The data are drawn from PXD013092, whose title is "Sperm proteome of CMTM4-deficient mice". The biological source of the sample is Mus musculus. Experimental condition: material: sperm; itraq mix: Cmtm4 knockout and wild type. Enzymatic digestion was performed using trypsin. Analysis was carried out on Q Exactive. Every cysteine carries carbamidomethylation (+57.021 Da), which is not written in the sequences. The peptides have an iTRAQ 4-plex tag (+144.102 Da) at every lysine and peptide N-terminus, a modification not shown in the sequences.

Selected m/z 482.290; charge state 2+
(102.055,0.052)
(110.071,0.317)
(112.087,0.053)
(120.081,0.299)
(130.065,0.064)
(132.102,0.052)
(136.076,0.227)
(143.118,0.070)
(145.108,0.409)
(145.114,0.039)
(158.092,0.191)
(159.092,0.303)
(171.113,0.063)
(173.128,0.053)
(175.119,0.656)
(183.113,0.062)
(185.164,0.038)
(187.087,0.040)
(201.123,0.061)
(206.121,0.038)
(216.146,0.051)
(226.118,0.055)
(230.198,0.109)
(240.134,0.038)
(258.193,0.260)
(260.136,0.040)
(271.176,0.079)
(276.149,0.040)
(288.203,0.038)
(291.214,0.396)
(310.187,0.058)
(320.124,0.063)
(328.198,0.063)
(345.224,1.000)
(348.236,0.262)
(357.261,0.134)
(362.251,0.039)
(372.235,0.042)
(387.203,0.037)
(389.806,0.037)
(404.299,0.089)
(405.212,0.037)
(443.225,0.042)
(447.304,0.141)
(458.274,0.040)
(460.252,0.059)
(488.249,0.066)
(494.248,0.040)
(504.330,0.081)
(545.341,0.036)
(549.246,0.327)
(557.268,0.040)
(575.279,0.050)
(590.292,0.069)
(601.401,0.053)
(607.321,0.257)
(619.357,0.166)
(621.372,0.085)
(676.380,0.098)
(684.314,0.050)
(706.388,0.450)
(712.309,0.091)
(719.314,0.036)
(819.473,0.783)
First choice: LVFDGLR - 99%
Elemental formula: C42[13C]3H74N11[15N]O11
Intensity explained: 52%
Bonds covered: 6 of 6
Protein: Desmoplakin (Dsp, E9Q557)
Organism: Mus musculus
Order not fixed by the main ion series: none
Fragment annotation: immonium R-NH3 = 112.087 | immonium F = 120.081 | int GL-CO = 143.118 | intact tag = 145.108 | y1-NH3 = 158.092 | int GL = 171.113 | y1 = 175.119 | a1 = 230.198 | b1 = 258.193 | y2-NH3 = 271.176 | y2 = 288.203 | int FDG = 320.124 | y3-NH3 = 328.198 | y3 = 345.224 | b2 = 357.261 | y4-NH3 = 443.225 | y4 = 460.252 | b3 = 504.330 | y5-NH3 = 590.292 | y5 = 607.321 | b4 = 619.357 | b5 = 676.380 | y6 = 706.388